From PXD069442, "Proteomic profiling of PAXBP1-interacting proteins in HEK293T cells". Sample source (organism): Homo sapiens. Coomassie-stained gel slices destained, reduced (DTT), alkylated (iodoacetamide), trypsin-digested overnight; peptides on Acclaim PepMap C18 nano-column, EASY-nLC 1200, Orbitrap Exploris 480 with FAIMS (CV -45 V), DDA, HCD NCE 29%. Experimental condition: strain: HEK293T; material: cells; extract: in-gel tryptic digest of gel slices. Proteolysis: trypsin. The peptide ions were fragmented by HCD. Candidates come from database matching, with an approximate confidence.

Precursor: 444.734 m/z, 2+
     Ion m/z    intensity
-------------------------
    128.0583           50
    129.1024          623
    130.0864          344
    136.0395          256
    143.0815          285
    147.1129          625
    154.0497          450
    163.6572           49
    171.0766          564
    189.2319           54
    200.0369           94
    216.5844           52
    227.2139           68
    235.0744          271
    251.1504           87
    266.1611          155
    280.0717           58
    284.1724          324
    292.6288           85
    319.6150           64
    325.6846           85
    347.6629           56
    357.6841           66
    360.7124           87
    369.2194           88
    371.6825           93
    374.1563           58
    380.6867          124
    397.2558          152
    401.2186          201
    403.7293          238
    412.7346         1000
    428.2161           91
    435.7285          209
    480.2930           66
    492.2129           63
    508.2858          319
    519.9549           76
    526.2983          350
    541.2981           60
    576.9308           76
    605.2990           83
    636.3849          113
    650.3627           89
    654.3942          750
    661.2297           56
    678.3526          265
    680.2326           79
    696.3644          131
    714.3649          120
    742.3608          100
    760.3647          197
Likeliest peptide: SM(ox)KELHK (confidence 99%)
Modified residues: oxidation on M2; Chemical formula: C37H65N11O12S; Matched intensity: 66%; Cleavages seen: 6 of 6; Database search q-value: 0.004; Protein's organism: Homo sapiens; Order not shown by the fragments: none
Annotation: 147.1129 (y1), 284.1724 (y2), 397.2558 (y3), 526.2983 (y4), 654.3942 (y5), 401.2186 (y6(2+)), 235.0744 (b2), 492.2129 (b4), 605.2990 (b5), 742.3608 (b6), 371.6825 (b6(2+)), 129.1024 (y1-H2O), 130.0864 (y1-NH3), 266.1611 (y2-H2O), 508.2858 (y4-H2O), 636.3849 (y5-H2O), 369.2194 (y6-CH4SO(2+)), 171.0766 (b2-CH4SO), 428.2161 (b4-CH4SO), 541.2981 (b5-CH4SO), 714.3649 (a6), 412.7346 (precursor-CH4SO(2+)), 435.7285 (precursor-H2O(2+))